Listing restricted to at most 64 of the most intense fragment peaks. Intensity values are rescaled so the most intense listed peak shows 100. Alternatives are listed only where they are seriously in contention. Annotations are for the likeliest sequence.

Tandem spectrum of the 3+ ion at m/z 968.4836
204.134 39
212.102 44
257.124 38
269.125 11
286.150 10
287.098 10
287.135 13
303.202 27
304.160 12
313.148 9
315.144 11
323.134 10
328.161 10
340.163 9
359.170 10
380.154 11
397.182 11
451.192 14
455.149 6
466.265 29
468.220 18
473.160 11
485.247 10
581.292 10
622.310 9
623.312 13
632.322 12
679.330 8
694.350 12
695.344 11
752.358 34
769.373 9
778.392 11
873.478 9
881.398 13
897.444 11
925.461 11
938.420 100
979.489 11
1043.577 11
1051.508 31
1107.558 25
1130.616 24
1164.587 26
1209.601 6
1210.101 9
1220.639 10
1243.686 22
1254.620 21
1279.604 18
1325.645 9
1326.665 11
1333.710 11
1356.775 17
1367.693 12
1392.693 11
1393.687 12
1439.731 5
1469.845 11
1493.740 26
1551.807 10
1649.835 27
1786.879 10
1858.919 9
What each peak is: -
Sequences that fit: no reliable match
Precursor neutral mass: 2902.429 Da

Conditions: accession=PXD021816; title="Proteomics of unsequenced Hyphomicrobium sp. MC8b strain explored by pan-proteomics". The material is from Hyphomicrobium sp. MC8b. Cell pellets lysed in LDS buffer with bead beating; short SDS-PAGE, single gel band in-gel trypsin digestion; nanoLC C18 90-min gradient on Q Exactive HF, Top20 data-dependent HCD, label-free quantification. Protein digestion was performed with trypsin. Mass spectrometer: Q Exactive HF.